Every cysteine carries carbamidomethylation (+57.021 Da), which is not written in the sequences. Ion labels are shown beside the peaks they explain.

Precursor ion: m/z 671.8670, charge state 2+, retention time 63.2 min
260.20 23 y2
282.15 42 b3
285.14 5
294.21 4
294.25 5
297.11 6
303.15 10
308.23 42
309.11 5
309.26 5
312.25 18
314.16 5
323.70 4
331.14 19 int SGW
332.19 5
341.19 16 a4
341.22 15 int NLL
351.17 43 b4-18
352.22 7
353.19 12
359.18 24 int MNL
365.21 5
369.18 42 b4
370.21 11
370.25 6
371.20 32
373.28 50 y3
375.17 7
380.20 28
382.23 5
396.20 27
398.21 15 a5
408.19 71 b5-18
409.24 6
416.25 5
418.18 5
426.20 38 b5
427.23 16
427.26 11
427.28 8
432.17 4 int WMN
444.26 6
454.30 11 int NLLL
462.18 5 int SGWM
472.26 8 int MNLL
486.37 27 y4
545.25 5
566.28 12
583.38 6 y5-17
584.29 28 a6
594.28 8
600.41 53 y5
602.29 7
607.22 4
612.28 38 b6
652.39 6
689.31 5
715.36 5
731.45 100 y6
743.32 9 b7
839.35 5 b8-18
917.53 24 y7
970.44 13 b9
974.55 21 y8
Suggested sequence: [Gln->pyro-Glu]-QGISGWMNLLLK (0.99)
Modifications: cyclisation to pyroglutamate on the N-terminus
Precursor mass error: +5.9 ppm
Matched intensity: 67%
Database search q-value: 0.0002
Protein: Stem 28 kDa glycoprotein (LOC123449954, A0A8I6YBA2)
Protein positions: 206-217
Taxon: Hordeum vulgare
Precursor neutral mass: 1341.719 Da
Residues the ladder does not order: Q1-I3, L11-K12

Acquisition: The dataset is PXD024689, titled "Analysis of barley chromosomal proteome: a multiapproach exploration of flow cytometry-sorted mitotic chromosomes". Organism of origin: Hordeum vulgare. The sample: strain: Morex. The digest was prepared with trypsin. Instrument for these spectra: maXis.